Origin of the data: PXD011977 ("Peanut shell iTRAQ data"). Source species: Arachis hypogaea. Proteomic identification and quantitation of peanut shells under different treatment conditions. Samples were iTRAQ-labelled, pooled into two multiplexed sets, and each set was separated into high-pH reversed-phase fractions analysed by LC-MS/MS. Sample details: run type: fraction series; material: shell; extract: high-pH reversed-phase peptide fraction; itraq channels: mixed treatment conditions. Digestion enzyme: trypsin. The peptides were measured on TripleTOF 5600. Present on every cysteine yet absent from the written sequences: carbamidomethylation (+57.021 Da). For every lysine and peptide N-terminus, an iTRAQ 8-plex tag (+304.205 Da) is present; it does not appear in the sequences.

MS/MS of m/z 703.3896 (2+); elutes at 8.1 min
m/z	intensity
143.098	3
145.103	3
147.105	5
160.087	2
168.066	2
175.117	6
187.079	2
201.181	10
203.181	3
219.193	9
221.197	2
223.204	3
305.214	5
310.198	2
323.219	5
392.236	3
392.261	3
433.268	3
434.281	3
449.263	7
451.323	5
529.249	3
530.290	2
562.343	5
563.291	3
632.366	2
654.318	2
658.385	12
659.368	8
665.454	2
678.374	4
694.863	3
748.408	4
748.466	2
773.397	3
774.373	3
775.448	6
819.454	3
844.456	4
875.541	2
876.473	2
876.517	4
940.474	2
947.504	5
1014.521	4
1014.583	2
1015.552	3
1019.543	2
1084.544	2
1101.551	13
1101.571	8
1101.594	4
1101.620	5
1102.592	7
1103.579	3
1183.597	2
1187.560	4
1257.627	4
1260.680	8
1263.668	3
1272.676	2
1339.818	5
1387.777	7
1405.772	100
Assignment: SGLADAQAAAAR
Conf.: 90%
Monoisotopic mass: 1404.7628 Da | Precursor error: +1.3 ppm | Share of listed intensity explained: 12% | Residues the ladder does not order: none
Peaks accounted for: y1 = 175.117; b1 = 392.236; b2 = 449.263; b3 = 562.343; p-NH3++ = 694.863; b5 = 748.408; y8 = 773.397; b6 = 819.454; y10-NH3 = 940.474; b7 = 947.504; y11 = 1014.521